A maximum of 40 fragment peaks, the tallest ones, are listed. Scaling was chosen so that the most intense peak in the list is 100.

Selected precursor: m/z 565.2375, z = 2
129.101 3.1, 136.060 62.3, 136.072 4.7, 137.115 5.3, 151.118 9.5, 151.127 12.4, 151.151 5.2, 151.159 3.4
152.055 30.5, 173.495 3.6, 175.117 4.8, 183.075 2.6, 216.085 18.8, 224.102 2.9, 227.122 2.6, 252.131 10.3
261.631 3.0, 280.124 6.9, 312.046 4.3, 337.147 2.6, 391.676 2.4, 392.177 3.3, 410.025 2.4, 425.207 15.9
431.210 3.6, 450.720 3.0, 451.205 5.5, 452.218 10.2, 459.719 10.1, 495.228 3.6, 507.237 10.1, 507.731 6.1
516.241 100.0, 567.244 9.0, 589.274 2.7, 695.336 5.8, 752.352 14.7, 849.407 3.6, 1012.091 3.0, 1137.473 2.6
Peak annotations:
175.117,y(1)
452.218,y(3)
567.244,y(4)
695.336,y(5)
752.352,y(6)
849.407,y(7)
425.207,y(7)^2
459.719,y(8)-H3PO4^2
183.075,b(2)-H3PO4
280.124,b(3)-H3PO4
337.147,b(4)-H3PO4
516.241,parent-H3PO4^2
136.072,Imm-Y
Match: [Acetyl]-AS[Phospho]PGKDNYR
How sure: confident, 99%
Lower-ranked matches: none
Molecular formula: C44H69N14O19P | Theoretical neutral mass: 1128.4601 Da | Error: +0.3 ppm | Stretches of unproven order: A1-S2, N7-Y8

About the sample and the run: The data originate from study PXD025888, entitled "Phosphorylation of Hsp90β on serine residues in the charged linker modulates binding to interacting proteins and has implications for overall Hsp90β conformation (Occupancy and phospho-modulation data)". The sample derives from Homo sapiens. Spectrometer: Orbitrap Fusion.